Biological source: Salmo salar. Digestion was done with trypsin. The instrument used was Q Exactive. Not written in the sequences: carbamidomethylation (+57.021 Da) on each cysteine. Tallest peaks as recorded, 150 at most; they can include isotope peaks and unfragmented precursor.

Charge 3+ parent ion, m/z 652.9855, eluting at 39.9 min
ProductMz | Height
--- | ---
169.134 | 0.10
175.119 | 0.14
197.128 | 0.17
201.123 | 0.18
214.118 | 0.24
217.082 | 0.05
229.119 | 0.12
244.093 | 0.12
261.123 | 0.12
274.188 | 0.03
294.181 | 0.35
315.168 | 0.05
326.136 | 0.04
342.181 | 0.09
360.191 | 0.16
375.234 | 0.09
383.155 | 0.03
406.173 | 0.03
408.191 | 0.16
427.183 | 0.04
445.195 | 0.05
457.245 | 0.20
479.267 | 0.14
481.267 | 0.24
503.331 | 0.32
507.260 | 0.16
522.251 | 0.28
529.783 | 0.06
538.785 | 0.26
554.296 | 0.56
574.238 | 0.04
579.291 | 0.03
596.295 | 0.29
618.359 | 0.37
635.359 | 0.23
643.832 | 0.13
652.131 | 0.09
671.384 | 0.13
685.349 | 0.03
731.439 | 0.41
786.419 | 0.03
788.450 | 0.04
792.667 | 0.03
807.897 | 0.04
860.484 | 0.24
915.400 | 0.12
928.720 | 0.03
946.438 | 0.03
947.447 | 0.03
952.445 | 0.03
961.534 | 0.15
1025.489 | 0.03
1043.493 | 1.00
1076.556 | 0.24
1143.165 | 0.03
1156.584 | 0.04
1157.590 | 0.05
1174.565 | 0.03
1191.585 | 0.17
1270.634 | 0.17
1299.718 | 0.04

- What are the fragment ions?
  671.384 [y_6] | 786.419 [y_7 +D] | 946.438 [y_8 +C] | 1043.493 [y_9 +P] | 522.251 [y_9 2+] | 1156.584 [y_10 +L] | 1270.634 [y_11 +N] | 685.349 [y_12 2+ +V] | 807.897 [y_15 2+ +GST] | 214.118 [b_2 +VN] | 1025.489 [y_9-H2O] | 326.136 [b_3-NH3] | 383.155 [b_4-NH3] | 315.168 [a_3] | 947.447 [y_8 iso1] | 1157.590 [y_10 iso1]

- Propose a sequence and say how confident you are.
  VNEGSTVNLPCDRPPSSK, 99%
Probably mixed in: LDDTEIDKTVR, 2+, precursor 652.84. Ions: 175.119 [y_1] | 229.119 [b_2] | 274.188 [y_2] | 375.234 [y_3] | 445.195 [b_4] | 503.331 [y_4] | 574.238 [b_5] | 618.359 [y_5] | 731.439 [y_6] | 860.484 [y_7] | 961.534 [y_8] | 1076.556 [y_9] | 1191.585 [y_10]